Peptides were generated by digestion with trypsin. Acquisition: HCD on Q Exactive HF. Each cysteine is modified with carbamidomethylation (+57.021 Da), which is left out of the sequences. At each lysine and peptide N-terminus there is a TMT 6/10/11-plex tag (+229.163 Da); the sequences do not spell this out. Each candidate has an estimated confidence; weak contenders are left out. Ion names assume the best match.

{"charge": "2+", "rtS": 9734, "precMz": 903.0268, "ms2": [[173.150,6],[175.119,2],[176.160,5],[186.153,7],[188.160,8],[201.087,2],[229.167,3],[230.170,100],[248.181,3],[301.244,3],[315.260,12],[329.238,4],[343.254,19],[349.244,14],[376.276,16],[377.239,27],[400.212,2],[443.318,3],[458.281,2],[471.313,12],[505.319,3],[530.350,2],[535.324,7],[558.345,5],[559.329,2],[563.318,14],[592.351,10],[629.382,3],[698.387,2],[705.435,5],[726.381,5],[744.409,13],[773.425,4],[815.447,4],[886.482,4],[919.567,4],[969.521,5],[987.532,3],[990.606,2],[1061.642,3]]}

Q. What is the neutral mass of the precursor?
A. M = (m/z − 1.00728) × 2 = 1804.039 Da.

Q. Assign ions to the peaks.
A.
| m/z | ion |
|---|---|
| 230.170 | intact tag |
| 343.254 | b1 |
| 376.276 | y1 |
| 744.409 | b5 |
| 315.260 | a1 |
| 471.313 | b2 |
| 592.351 | y3 |
| 705.435 | y4 |
| 558.345 | b3 |
| 969.521 | b8-H2O |
| 886.482 | b7 |
| 815.447 | b6 |
| 919.567 | y6 |
| 1061.642 | y8 |
| 505.319 | y2 |
| 987.532 | b8 |
| 629.382 | b4 |
| 443.318 | a2 |
| 530.350 | a3 |
| 990.606 | y7 |

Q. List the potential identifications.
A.
#1 LQSADAATILSEK (firm)

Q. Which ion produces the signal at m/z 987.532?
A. m/z 987.532 represents b8, namely the first 8 residues (LQSADAAT), charge 1+.